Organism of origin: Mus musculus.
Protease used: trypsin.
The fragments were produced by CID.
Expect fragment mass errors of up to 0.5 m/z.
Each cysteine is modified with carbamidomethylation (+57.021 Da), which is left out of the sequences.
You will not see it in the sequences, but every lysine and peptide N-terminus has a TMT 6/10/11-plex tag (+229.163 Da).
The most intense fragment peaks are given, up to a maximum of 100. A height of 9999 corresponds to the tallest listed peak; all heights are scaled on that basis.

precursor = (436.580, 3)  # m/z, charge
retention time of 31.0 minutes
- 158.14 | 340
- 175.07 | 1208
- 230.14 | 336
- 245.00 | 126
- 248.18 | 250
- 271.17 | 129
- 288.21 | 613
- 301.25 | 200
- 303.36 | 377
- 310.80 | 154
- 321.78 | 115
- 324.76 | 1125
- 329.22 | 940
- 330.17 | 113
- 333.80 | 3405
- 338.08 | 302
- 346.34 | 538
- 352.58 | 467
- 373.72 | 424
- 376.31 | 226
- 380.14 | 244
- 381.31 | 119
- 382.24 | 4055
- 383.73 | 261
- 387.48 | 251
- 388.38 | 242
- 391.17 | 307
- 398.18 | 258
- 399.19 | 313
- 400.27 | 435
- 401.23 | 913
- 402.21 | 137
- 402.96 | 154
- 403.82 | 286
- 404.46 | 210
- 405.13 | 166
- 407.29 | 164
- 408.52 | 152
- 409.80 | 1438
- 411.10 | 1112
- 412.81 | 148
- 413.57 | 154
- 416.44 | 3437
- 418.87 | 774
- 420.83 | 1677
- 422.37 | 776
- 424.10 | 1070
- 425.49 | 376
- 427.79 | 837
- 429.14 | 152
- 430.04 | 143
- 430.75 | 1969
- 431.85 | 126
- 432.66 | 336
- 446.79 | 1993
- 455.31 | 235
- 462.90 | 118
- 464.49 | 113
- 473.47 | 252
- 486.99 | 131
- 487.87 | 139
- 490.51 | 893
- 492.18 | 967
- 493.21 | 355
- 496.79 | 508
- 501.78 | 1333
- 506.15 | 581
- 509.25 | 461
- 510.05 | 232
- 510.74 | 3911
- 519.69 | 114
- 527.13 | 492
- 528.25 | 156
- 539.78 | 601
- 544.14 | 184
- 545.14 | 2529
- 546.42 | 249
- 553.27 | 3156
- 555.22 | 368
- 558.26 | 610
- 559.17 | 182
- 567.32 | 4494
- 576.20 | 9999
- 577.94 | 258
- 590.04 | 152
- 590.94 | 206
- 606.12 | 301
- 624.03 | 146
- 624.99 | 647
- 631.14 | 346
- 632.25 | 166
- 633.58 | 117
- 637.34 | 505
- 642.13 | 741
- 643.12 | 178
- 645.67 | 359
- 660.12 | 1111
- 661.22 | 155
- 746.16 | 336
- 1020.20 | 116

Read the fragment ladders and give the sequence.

The precursor ion (m/z 436.580, charge 3+) has a neutral mass of 1306.718 Da.

y ions, from the C-terminus, starting at water plus a proton (19.018):
y1 175.07: +156.05 = R
y2 288.21: +113.14 = L/I
y3 416.44: +128.23 = Q
y4 545.14: +128.70 = E
y5 660.12: +114.98 = D
Beyond the last y ion, up to the whole peptide (MH+): 647.61 = a gap (residues unknown)

Starting from a proton (1.007), the b series reads from the N-terminus:
b1 329.22: +328.21 = V with the terminal +229.16
b2 492.18: +162.96 = Y

The complement of y 660.12 lies 156.43 from b 492.18: R

The match is VYRDEQLR (calculated mass 1306.720 Da). Note that the steps do not separate L from I.

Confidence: 99%
Annotation: y1 = 175.07, y2 = 288.21, y3 = 416.44, y4 = 545.14, y5 = 660.12, y7^2 = 490.51, b1 = 329.22, b2 = 492.18, b3^2 = 324.76, b4^2 = 382.24, b5^2 = 446.79, b6^2 = 510.74, b7^2 = 567.32, y3-H2O = 398.18, y3-NH3 = 399.19, b6-H2O^2 = 501.78, a1 = 301.25, precursor-H2O^3 = 430.75, b2 M+1 = 493.21, y5 M+1 = 661.22